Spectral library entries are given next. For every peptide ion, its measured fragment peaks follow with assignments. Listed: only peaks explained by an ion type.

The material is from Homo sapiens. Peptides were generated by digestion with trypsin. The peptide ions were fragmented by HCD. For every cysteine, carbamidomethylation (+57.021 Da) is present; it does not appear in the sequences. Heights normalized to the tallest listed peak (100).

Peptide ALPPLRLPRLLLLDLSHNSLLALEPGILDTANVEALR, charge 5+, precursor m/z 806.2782
127.087 | 6 = int. PG-CO
155.082 | 39 = int. PG
157.134 | 11 = a2
175.120 | 27 = y1
185.129 | 8 = b2
243.135 | 6 = int. LE
268.167 | 32 = int. PGI
288.204 | 10 = y2
351.205 | 7 = y6²⁺
359.242 | 39 = y3
381.252 | 10 = int. PGIL
488.285 | 54 = y4
496.279 | 29 = int. PGILD
587.355 | 25 = y5
675.876 | 8 = y13-H2O²⁺
678.421 | 47 = b18³⁺
684.880 | 17 = y13²⁺
685.381 | 17 = y13²⁺ iso1
707.432 | 100 = b19³⁺
745.127 | 50 = b20³⁺
772.435 | 47 = y7
782.823 | 56 = b21³⁺
791.518 | 46 = b14²⁺
844.195 | 13 = b23³⁺
848.058 | 8 = b15²⁺
873.484 | 57 = y8
882.578 | 12 = b16-H2O²⁺
887.211 | 25 = b24³⁺
891.577 | 18 = b16²⁺
960.105 | 16 = b17²⁺
970.499 | 22 = y9-H2O
988.511 | 79 = y9
1017.130 | 6 = b18²⁺
1083.584 | 15 = y10-H2O
1101.596 | 32 = y10
1117.185 | 7 = b20²⁺
1209.249 | 7 = b22²⁺
1330.321 | 8 = b24²⁺
Confidence: confident, 99%